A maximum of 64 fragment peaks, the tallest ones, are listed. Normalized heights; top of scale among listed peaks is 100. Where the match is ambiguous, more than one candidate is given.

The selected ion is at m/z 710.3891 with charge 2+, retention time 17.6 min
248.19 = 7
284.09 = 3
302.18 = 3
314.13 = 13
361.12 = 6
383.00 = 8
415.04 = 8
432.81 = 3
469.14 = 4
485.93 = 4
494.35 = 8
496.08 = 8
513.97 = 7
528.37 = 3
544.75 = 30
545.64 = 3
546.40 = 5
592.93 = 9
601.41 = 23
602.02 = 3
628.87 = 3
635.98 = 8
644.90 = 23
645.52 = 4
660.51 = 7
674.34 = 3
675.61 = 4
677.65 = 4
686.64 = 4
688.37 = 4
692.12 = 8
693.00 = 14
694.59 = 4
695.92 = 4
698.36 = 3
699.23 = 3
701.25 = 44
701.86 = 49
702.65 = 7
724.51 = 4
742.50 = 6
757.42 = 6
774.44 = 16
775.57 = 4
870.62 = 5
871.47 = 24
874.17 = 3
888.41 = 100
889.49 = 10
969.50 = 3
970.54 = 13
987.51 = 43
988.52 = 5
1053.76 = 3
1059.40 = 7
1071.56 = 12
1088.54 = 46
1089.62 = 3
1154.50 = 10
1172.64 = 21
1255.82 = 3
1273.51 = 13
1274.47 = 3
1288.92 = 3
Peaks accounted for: 248.19 [y2+]; 314.13 [b3-H2O+]; 361.12 [y3+]; 494.35 [y9++]; 528.37 [y5-H2O+]; 544.75 [y10++]; 546.40 [y5+]; 601.41 [y11++]; 644.90 [y12++]; 701.25 [precursor-H2O++]; 757.42 [y7-NH3+]; 774.44 [y7+]; 775.57 [y7+ 13C]; 871.47 [y8-NH3+]; 888.41 [y8+]; 889.49 [y8+ 13C]; 969.50 [y9-H2O+]; 970.54 [y9-NH3+]; 987.51 [y9+]; 988.52 [y9+ 13C]; 1059.40 [b10+]; 1071.56 [y10-NH3+]; 1088.54 [y10+]; 1089.62 [y10+ 13C]; 1154.50 [b11-H2O+]; 1172.64 [b11+]; 1273.51 [b12+]; 1274.47 [b12+ 13C]
Top candidate: MSITVNNNGKITK (99%)
Mods: none; Precursor mass error: +6.0 ppm; Explained intensity: 69%; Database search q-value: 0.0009; Protein: Lipoprotein, FMN-binding protein (lp_1070, F9UMN8); Position in protein: 79-91; Taxon: Lactiplantibacillus plantarum; Precursor neutral mass: 1418.764 Da; Stretches of unproven order: G9-K10

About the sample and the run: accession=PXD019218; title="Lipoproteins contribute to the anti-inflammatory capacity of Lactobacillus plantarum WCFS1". The sample under study is from Lactiplantibacillus plantarum WCFS1. Recorded for this sample: strain: WCFS1; material: culture supernatant proteins; medium: chemically defined medium; extract: TCA precipitation, SDS-PAGE gel slices; genotype: lgt deletion mutant; fraction: gel slice 5. Proteins were digested with trypsin. Instrument: LTQ Orbitrap (fragmentation by CID). Fragment m/z values are accurate only to about 0.5.